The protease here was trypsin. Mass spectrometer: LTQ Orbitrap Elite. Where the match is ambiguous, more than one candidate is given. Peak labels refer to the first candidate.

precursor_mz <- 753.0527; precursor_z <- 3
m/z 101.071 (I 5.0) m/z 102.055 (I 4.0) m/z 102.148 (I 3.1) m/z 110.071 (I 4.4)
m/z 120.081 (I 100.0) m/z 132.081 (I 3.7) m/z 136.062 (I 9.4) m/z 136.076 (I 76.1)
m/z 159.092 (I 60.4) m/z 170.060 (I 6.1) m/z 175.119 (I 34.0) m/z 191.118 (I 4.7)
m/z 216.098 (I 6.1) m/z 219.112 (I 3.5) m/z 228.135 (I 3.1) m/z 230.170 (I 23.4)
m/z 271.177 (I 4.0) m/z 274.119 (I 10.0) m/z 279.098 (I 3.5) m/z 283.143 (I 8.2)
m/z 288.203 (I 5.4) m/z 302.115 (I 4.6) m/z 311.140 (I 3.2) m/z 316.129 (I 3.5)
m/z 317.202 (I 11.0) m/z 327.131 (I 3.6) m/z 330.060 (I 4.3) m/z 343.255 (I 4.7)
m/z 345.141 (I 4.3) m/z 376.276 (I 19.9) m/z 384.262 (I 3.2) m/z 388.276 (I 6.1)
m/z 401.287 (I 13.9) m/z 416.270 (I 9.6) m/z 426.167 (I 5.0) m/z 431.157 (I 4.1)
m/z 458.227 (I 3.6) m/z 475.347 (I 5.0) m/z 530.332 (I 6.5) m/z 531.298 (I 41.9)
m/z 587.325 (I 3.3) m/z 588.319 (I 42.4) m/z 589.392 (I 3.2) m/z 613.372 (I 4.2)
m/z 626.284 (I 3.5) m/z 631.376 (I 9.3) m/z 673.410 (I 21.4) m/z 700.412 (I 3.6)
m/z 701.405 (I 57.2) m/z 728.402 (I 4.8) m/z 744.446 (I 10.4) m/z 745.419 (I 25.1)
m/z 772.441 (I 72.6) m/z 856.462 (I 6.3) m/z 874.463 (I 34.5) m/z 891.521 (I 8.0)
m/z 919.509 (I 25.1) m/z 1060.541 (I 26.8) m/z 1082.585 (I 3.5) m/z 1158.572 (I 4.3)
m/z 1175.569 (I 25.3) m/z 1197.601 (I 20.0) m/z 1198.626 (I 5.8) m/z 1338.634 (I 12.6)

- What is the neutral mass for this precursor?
  2256.136 Da, from (m/z − 1.00728) × 3.

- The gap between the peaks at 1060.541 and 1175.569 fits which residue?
  Here the gap is 115.028, a match for aspartate (D) with its residue mass of 115.027.

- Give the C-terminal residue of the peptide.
  That is arginine (R).

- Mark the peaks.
  102.055 = imm. E | 120.081 = imm. F | 136.076 = imm. Y | 159.092 = imm. W | 175.119 = y1 | 191.118 = internal AF-CO | 216.098 = internal NT | 219.112 = internal AF | 230.170 = tag ion | 271.177 = y2-NH3 | 274.119 = internal DW-CO | 279.098 = internal YD | 283.143 = internal FY-CO | 288.203 = y2 | 302.115 = internal DW | 311.140 = internal FY | 316.129 = internal WE | 317.202 = b1 | 327.131 = internal ENT-H2O | 345.141 = internal ENT | 384.262 = y3-NH3 | 388.276 = a2 | 401.287 = y3 | 416.270 = b2 | 426.167 = internal FYD | 431.157 = internal DWE | 458.227 = internal NTEL | 530.332 = y4 | 531.298 = b3 | 588.319 = b4 | 613.372 = y5-H2O | 631.376 = y5 | 673.410 = a5 | 701.405 = b5 | 744.446 = a6 | 745.419 = y6 | 772.441 = b6 | 874.463 = y7 | 919.509 = b7 | 1060.541 = y8 | 1175.569 = y9 | 1197.601 = b9 | 1338.634 = y10

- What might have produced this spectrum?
  1. (tmt)-SVN(deam)GLAFYDWENTELIR: almost certain, 99%